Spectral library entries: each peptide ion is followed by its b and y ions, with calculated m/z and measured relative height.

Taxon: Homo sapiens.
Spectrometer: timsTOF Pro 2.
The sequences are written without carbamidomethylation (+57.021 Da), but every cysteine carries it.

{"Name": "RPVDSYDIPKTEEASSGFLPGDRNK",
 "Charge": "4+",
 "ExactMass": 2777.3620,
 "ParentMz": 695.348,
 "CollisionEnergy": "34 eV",
 "msms": [[343.683, 405, "y6++"], [400.225, 705, "y7++"], [417.193, 137, "b7++"], [468.257, 287, "b4"], [502.270, 868, "y9++"], [522.261, 144, "b9++"], [532.284, 144, "y4"], [545.786, 659, "y10++"], [555.289, 229, "b5"], [589.302, 659, "y11++"], [589.305, 542, "y5"], [686.358, 914, "y6"], [689.341, 705, "y13++"], [718.352, 287, "b6"], [765.875, 594, "b13++"], [799.442, 189, "y7"], [801.394, 313, "b14++"], [804.387, 620, "y15++"], [833.379, 366, "b7"], [916.937, 320, "b17++"], [916.961, 196, "y17++"], [946.463, 320, "b8"], [990.471, 144, "b18++"], [1043.516, 300, "b9"], [1047.013, 999, "b19++"], [1112.548, 418, "y20++"]]}

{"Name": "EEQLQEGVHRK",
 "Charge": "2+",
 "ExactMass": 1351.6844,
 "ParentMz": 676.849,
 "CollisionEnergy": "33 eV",
 "msms": [[259.092, 285, "b2"], [303.214, 143, "y2"], [387.151, 999, "b3"], [440.273, 349, "y3"], [500.235, 407, "b4"], [596.363, 396, "y5"], [628.294, 291, "b5"], [725.405, 677, "y6"], [757.336, 301, "b6"], [814.358, 285, "b7"], [853.464, 677, "y7"], [913.426, 291, "b8"], [966.548, 201, "y8"], [1094.607, 270, "y9"], [1206.586, 291, "b10"]]}

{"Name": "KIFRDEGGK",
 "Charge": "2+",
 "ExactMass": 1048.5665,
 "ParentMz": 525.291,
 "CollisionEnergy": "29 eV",
 "msms": [[261.156, 344, "y3"], [389.255, 205, "b3"], [390.198, 406, "y4"], [505.225, 177, "y5"], [545.356, 373, "b4"], [660.383, 382, "b5"], [661.326, 129, "y6"], [789.425, 196, "b6"], [808.395, 999, "y7"], [846.447, 287, "b7"], [903.468, 301, "b8"], [921.479, 507, "y8"]]}

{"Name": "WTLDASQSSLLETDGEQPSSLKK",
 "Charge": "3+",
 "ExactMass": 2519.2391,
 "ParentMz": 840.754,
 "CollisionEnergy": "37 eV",
 "msms": [[275.208, 526, "y2"], [288.134, 699, "b2"], [394.237, 639, "y7++"], [401.218, 253, "b3"], [458.759, 506, "y8++"], [475.324, 313, "y4"], [487.269, 586, "y9++"], [516.245, 320, "b4"], [544.783, 593, "y10++"], [562.356, 726, "y5"], [587.282, 659, "b5"], [595.307, 793, "y11++"], [659.409, 999, "y6"], [659.828, 340, "y12++"], [716.370, 373, "y13++"], [772.912, 513, "y14++"], [787.467, 273, "y7"], [802.373, 413, "b7"], [816.428, 739, "y15++"], [859.944, 633, "y16++"], [889.405, 320, "b8"], [916.510, 433, "y8"], [923.973, 406, "y17++"], [967.489, 286, "y18++"], [973.531, 273, "y9"], [976.437, 280, "b9"], [1003.008, 906, "y19++"], [1060.521, 839, "y20++"], [1088.558, 353, "y10"], [1089.521, 127, "b10"], [1117.063, 833, "y21++"], [1167.587, 786, "y22++"], [1187.574, 493, "b22++"], [1189.606, 546, "y11"], [1202.605, 246, "b11"], [1318.649, 60, "y12"], [1331.648, 266, "b12"], [1431.733, 766, "y13"], [1547.722, 286, "b14"]]}

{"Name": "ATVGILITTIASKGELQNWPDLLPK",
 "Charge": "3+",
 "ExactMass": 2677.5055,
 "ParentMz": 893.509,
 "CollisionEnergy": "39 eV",
 "msms": [[244.166, 500, "y2"], [329.182, 539, "b4"], [442.266, 523, "b5"], [470.334, 95, "y4"], [555.350, 761, "b6"], [668.434, 349, "b7"], [682.413, 999, "y6"], [769.482, 71, "b8"], [812.938, 817, "y14++"], [848.457, 349, "y15++"], [868.493, 619, "y7"], [870.529, 634, "b9"], [904.999, 642, "y16++"], [906.017, 856, "b18++"], [955.523, 611, "y17++"], [983.614, 436, "b10"], [1006.047, 983, "y18++"], [1062.589, 460, "y19++"], [1110.594, 71, "y9"], [1119.131, 919, "y20++"], [1175.673, 428, "y21++"], [1204.183, 222, "y22++"], [1223.678, 278, "y10"], [1253.718, 571, "y23++"], [1409.742, 595, "y12"], [1537.837, 71, "y13"]]}

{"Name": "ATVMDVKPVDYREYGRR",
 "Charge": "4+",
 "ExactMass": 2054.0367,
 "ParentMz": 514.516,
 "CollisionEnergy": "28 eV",
 "msms": [[500.260, 160, "y7++"], [518.228, 84, "b5"], [551.305, 173, "y4"], [557.773, 215, "y8++"], [607.307, 257, "y9++"], [655.834, 999, "y10++"], [719.881, 474, "y11++"], [769.415, 143, "y12++"], [826.929, 136, "y13++"], [836.449, 89, "y6"], [892.449, 424, "y14++"], [999.512, 49, "y7"], [1056.539, 131, "b10"]]}

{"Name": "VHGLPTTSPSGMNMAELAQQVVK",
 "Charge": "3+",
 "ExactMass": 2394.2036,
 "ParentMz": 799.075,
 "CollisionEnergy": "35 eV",
 "msms": [[237.135, 198, "b2"], [246.181, 186, "y2"], [294.156, 278, "b3"], [345.250, 210, "y3"], [393.248, 173, "y7++"], [407.240, 319, "b4"], [473.308, 198, "y4"], [489.256, 124, "b10++"], [493.287, 254, "y9++"], [504.293, 207, "b5"], [517.767, 331, "b11++"], [558.808, 189, "y10++"], [601.367, 285, "y5"], [640.309, 254, "b13++"], [672.404, 999, "y6"], [705.829, 334, "b14++"], [706.388, 247, "b7"], [741.347, 285, "b15++"], [753.376, 312, "y14++"], [785.488, 433, "y7"], [793.420, 269, "b8"], [801.903, 192, "y15++"], [805.869, 223, "b16++"], [845.419, 297, "y16++"], [862.411, 179, "b17++"], [914.531, 288, "y8"], [985.568, 229, "y9"], [1025.988, 71, "b20++"], [1034.526, 170, "b11"], [1075.522, 192, "b21++"], [1116.608, 114, "y10"], [1125.056, 201, "b22++"], [1165.567, 207, "b12"], [1230.651, 161, "y11"], [1279.610, 186, "b13"], [1418.713, 216, "y13"]]}

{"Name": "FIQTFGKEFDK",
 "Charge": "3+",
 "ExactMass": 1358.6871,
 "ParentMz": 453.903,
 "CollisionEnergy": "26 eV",
 "msms": [[262.140, 711, "y2"], [362.187, 892, "y6++"], [409.208, 738, "y3"], [435.721, 510, "y7++"], [486.245, 831, "y8++"], [490.266, 355, "b4"], [538.251, 999, "y4"], [550.275, 181, "y9++"], [666.346, 275, "y5"], [723.367, 718, "y6"], [870.436, 577, "y7"], [951.493, 402, "b8"], [971.483, 295, "y8"], [1099.542, 396, "y9"]]}